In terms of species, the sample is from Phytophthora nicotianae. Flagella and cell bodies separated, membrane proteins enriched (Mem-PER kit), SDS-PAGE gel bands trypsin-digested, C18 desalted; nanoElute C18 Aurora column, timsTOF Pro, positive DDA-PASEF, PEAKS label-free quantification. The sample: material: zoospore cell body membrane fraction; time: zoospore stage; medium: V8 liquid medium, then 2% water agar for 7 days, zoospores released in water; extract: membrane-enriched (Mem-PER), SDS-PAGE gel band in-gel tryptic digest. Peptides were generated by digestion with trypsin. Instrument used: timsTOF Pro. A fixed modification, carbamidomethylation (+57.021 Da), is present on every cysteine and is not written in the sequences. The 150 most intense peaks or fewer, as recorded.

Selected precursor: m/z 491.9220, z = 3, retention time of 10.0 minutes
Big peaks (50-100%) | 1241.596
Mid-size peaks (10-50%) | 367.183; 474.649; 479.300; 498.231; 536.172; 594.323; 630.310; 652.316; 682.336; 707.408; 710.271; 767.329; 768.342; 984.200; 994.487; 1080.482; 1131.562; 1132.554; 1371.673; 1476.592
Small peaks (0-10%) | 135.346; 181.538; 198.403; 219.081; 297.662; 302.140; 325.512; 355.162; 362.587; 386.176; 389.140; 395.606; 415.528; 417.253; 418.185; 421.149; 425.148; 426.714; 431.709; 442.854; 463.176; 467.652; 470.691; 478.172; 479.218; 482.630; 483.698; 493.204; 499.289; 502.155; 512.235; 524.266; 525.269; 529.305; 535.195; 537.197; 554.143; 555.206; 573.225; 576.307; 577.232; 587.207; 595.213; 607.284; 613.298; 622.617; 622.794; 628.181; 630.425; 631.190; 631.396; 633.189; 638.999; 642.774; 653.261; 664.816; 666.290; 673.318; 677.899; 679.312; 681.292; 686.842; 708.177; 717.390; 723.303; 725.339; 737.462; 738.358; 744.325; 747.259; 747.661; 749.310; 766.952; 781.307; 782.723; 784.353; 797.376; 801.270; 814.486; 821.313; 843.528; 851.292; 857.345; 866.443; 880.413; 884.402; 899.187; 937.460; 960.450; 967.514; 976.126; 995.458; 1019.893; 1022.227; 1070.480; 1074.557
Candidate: TIQHGDDIDGFKK
Estimated confidence: 0.90
PTMs: none; Monoisotopic mass: 1472.7260 Da; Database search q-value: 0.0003; Measured neutral mass: 1472.744 Da
Ion assignments: y5 2+ at 297.662, b8-H2O 2+ at 431.709, y4 at 479.300, b9 2+ at 498.231, y5-H2O at 576.307, y5 at 594.323, y11 2+ at 630.310, b6 at 652.316, y12 2+ at 686.842, y6 at 707.408, b7-H2O at 749.310, b7 at 767.329, b8 at 880.413, y8 at 937.460, y9 at 994.487, b9 at 995.458, y10 at 1131.562, y11-H2O at 1241.596